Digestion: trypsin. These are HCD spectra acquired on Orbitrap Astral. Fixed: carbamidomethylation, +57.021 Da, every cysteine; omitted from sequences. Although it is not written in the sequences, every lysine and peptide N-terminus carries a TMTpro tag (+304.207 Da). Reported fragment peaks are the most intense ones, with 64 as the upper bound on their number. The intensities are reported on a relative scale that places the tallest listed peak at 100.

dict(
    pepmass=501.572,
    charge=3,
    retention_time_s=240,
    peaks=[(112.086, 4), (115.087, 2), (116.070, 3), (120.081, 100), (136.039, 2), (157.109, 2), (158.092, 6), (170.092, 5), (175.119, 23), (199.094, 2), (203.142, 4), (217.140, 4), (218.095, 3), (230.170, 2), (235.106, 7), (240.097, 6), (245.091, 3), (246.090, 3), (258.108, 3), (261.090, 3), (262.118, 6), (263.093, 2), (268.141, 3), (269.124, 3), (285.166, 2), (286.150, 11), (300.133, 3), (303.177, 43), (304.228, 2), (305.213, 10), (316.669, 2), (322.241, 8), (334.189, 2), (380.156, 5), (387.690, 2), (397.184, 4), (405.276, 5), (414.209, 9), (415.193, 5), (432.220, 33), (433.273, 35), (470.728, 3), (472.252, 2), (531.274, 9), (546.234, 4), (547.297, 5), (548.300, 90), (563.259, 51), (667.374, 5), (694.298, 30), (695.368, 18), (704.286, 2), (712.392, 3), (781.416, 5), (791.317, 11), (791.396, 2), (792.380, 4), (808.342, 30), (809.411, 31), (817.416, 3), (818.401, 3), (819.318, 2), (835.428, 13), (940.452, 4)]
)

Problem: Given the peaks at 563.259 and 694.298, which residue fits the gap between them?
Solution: The interval measures 131.039 and matches methionine (M), residue mass 131.040.

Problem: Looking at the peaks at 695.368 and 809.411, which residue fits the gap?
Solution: They sit 114.043 apart, and that matches asparagine (N) (residue mass 114.043).

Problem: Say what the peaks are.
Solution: 175.119 y1 +R, 303.177 y2 +Q, 432.220 y3 +E, 563.259 y4 +M, 694.298 y5 +M, 808.342 y6 +N, 433.273 b1 +Q, 548.300 b2 +D, 695.368 b3 +F, 809.411 b4 +N, 940.452 b5 +M, 157.109 y1-H2O, 158.092 y1-NH3, 285.166 y2-H2O, 286.150 y2-NH3, 414.209 y3-H2O, 415.193 y3-NH3, 546.234 y4-NH3, 791.317 y6-NH3, 531.274 b2-NH3, 791.396 b4-H2O, 792.380 b4-NH3, 405.276 a1, 667.374 a3, 781.416 a4, 218.095 internal NM-CO, 240.097 internal EQ-H2O, 246.090 internal NM, 258.108 internal EQ, 261.090 internal ME, 262.118 internal FN, 112.086 imm R-NH3, 120.081 imm F, 305.213 whole tag

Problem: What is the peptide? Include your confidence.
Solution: QDFNMMEQR
Estimated probability: 0.99

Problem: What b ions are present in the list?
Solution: b1, b2, b3, b4 and b5.